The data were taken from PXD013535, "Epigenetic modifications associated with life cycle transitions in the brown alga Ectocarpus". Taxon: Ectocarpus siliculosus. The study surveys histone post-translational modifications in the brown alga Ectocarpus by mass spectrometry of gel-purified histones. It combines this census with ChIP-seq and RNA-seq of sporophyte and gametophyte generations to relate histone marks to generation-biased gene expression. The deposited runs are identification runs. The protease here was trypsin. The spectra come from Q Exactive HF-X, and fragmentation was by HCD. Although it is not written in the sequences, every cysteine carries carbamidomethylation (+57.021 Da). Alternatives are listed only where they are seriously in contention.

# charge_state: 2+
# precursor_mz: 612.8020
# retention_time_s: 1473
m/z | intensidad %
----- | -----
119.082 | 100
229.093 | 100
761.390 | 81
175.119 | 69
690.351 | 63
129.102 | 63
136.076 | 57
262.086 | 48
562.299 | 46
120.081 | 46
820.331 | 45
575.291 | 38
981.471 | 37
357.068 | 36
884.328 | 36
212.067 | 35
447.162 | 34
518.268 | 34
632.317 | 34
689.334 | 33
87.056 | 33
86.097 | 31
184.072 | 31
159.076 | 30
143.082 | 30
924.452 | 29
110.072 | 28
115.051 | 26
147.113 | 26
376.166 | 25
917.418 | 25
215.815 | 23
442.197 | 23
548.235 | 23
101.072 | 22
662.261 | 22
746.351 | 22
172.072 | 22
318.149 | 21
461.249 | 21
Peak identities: 175.119 (y(1) +R); 562.299 (y(5)); 690.351 (y(6) +Q); 761.390 (y(7) +A); 924.452 (y(8) +Y); 981.471 (y(9) +G); 143.082 (b(2) +AA); 87.056 (imm N); 101.072 (imm Q); 136.076 (imm Y)
Sequence: AATGYAQSSVNR (0.99)
Molecular formula: C50H81N17O19 | Theoretical neutral mass: 1223.5895 Da | Precursor mass error: -0.0 ppm | Bonds covered: 7 of 11 | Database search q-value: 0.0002 | Protein match: Uncharacterized protein (Esi_0104_0072, D7FH23) | Taxon: Ectocarpus siliculosus | Observed mass: 1223.589 Da | Residues whose order the peaks leave open: S8-N11